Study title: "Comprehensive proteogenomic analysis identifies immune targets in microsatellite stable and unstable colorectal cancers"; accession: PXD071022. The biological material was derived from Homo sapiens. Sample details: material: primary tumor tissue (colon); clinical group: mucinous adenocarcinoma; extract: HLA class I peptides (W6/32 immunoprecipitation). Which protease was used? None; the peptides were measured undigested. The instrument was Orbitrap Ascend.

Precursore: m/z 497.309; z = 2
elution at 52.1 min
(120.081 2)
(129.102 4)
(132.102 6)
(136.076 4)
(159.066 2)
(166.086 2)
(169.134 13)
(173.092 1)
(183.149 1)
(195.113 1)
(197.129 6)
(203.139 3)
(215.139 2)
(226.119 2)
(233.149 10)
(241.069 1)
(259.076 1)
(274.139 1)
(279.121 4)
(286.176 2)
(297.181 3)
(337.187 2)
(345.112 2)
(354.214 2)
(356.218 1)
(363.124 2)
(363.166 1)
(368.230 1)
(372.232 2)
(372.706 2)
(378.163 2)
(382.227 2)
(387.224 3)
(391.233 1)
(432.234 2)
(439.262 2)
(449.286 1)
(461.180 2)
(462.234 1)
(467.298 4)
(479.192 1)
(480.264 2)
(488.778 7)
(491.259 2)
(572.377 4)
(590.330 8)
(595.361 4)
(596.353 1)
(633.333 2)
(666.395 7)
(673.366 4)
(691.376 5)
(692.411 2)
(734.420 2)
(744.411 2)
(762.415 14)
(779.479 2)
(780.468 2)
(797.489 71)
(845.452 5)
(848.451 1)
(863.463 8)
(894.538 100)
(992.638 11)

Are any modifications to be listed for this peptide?
Negative.

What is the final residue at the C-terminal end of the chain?
Leucine or isoleucine (L/I)

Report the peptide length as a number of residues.
Peptide length = 9 residues.

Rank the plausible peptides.
VPPQKLQAL
Confidence: very high

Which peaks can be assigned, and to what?
y1 132.102 | a2 169.134 | int. PP 195.113 | b2 197.129 | y2 203.139 | int. PQ 226.119 | int. PQK 354.214 | y8-NH3^2+ 439.262 | int. PQKL 467.298 | y5 572.377 | int. PQKLQ 595.361 | int. PQKLQA 666.395 | int. PPQKLQ 692.411 | y7-NH3 780.468 | y7 797.489 | y8 894.538
Probable co-eluting peptide: KYQAVTATL (2+, m/z 497.78): y2 233.149 | b4 491.259 | b5 590.330 | b6 691.376 | b7 762.415 | b8 863.463